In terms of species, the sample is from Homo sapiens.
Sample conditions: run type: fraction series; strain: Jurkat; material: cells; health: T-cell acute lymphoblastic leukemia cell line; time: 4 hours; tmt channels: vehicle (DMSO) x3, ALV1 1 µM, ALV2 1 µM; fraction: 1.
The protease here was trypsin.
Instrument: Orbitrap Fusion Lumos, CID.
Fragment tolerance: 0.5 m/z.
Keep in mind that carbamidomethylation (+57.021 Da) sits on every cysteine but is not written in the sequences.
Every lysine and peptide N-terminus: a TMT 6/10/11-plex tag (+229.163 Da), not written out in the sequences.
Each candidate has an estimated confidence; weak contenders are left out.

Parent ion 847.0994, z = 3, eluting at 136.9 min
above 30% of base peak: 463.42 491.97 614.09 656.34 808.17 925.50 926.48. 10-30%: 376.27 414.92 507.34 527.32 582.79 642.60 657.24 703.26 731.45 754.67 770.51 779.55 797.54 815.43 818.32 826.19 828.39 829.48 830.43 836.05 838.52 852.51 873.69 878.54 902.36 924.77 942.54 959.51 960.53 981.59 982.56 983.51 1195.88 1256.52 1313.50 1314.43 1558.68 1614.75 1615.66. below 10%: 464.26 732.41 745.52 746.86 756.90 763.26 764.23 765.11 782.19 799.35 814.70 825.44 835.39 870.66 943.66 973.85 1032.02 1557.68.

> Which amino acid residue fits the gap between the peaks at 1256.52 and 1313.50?
The distance between the peaks is 56.98, which fits the residue mass of glycine (G), 57.02.

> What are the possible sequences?
SPLEPVCEDGPFGPPPEEK (99%)

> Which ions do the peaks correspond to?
{"376.27": "y1", "731.45": "y4", "828.39": "y5", "414.92": "y5(2+)", "925.50": "y6", "463.42": "y6(2+)", "982.56": "y7", "491.97": "y7(2+)", "614.09": "y9(2+)", "642.60": "y10(2+)", "764.23": "y12(2+)", "942.54": "y15(2+)", "527.32": "b3", "656.34": "b4", "852.51": "b6", "1256.52": "b9", "1313.50": "b10", "1557.68": "b12", "779.55": "b12(2+)", "1614.75": "b13", "808.17": "b13(2+)", "770.51": "b12-H2O(2+)", "657.24": "b4 isotope", "732.41": "y4 isotope", "926.48": "y6 isotope", "1615.66": "b13 isotope"}